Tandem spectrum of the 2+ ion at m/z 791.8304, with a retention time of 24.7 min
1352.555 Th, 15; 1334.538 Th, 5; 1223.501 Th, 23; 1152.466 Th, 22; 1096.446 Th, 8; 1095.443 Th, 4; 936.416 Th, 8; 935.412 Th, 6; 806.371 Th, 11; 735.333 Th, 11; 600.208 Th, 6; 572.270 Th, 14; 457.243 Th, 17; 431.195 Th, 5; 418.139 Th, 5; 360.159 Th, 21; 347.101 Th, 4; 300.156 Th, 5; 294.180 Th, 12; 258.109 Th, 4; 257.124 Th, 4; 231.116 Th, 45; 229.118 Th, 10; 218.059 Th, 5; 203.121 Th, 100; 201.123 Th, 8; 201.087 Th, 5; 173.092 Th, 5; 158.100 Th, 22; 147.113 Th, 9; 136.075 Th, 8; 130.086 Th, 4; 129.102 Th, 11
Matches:
  MVEAGC(+57.02)EAYDYFK, probability 0.99
Calculated mass: 1581.6480 Da
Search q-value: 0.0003
Measured neutral mass: 1581.646 Da
Interpreted peaks:
ion	m/z
a2	203.12
b2	231.12
y10	1223.50
y9	1152.47
b3	360.16
y3	457.24
y11	1352.56
y4	572.27
y2	294.18
y1-H2O	129.10
y5	735.33
y6	806.37
internal-VE	229.12
y1	147.11
internal-VE-CO	201.12
Imm-Y	136.08
y7	935.41
internal-VEA	300.16
internal-EA	201.09
y11-H2O	1334.54
internal-EAGC(+57.02)	418.14
internal-GC(+57.02)	218.06
b4	431.20
internal-EA-CO	173.09
internal-EAG	258.11
internal-GC(+57.02)E	347.10
y1-NH3	130.09
y8	1095.44

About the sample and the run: Metaproteomic analysis of biological traces recovered from historical garments to identify proteins from humans, microbes and other organisms. Thirteen textile samples were analysed. The sample: material: biological traces on historical clothing; extract: SDS-PAGE single band, trypsin digest. Enzyme: trypsin. Instrument = Orbitrap Astral.